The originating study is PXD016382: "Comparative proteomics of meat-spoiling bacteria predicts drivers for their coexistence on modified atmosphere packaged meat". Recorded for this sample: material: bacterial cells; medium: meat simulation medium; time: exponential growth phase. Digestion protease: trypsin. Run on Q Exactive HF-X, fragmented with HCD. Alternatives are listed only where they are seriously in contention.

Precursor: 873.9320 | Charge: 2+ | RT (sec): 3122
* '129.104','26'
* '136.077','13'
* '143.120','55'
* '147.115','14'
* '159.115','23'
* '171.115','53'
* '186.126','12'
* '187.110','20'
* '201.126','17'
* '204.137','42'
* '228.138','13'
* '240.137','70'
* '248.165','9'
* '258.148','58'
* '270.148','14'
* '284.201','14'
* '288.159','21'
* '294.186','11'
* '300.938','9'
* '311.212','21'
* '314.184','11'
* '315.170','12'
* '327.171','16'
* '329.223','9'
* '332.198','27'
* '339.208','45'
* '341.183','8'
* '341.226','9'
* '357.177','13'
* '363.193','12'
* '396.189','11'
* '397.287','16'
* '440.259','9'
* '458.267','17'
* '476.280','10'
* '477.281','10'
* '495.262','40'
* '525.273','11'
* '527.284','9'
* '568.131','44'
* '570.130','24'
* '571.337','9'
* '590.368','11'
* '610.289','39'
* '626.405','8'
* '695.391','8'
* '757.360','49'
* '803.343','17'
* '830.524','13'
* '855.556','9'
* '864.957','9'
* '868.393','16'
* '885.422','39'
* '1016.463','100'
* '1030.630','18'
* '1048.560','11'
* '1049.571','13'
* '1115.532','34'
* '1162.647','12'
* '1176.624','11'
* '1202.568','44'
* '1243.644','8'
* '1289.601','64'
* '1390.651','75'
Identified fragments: 129.104 (y1-H2O), 136.077 (imm(Y)), 143.120 (a2), 147.115 (y1), 171.115 (b2), 186.126 (y2-H2O), 187.110 (y2-NH3), 201.126 (internal-IS), 204.137 (y2), 240.137 (b3-H2O), 258.148 (b3), 270.148 (internal-SVT-H2O), 288.159 (internal-SVT), 314.184 (y3-H2O), 315.170 (y3-NH3), 332.198 (y3), 339.208 (b4-H2O), 440.259 (b5-H2O), 458.267 (b5), 495.262 (y4), 527.284 (b6-H2O), 610.289 (y5), 757.360 (y6), 868.393 (y7-NH3), 885.422 (y7), 1016.463 (y8), 1115.532 (y9), 1202.568 (y10), 1289.601 (y11), 1390.651 (y12)
Candidate peptides:
- GISVTSSVMQFDYQGK - firm, 99%
Modified residues: none
Formula: C76H119N19O26S
Calculated mass: 1745.8294 Da
Precursor error: +11.4 ppm
Explained intensity: 70%
Bonds covered: 14 of 15
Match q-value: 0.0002
Species: Carnobacterium maltaromaticum
Residues whose order the peaks leave open: G1-I2